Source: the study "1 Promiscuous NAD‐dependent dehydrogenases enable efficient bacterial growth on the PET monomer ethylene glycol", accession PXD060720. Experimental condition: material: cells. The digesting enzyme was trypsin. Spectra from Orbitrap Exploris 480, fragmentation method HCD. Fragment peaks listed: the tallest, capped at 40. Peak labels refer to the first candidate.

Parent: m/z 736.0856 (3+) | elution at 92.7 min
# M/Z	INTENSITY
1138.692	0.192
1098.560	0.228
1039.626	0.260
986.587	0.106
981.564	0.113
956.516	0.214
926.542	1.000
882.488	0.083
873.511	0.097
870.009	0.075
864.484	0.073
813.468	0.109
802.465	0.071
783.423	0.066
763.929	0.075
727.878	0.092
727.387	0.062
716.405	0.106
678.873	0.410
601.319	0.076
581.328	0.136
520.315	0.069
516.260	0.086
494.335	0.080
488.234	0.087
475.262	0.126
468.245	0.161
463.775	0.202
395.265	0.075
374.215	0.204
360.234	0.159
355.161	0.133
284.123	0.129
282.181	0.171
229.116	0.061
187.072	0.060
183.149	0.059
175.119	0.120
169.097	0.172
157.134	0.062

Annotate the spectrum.
175.119,y1
360.234,y3
475.262,y4
716.405,y6
926.542,y8
463.775,y8++
1039.626,y9
520.315,y9++
1138.692,y10
763.929,y14++
813.468,y15++
870.009,y16++
187.072,b2
284.123,b3
355.161,b4
468.245,b5
581.328,b6
169.097,int PA
229.116,int IN(deam)
282.181,int PAL
395.265,int PALL
494.335,int PALLV

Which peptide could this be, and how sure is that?
ADPALLVSDSVVLPIQIN(deam)GKR (0.99)

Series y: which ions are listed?
y1, y3, y4, y6, y8, y9, y10, y14, y15 and y16.

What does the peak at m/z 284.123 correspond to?
What appears at m/z 284.123 is b3, namely the first 3 residues (ADP), charge 1+.

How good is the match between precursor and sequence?
The calculated m/z comes out at 736.0862, for an error of -0.9 ppm.

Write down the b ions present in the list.
b2, b3, b4, b5 and b6.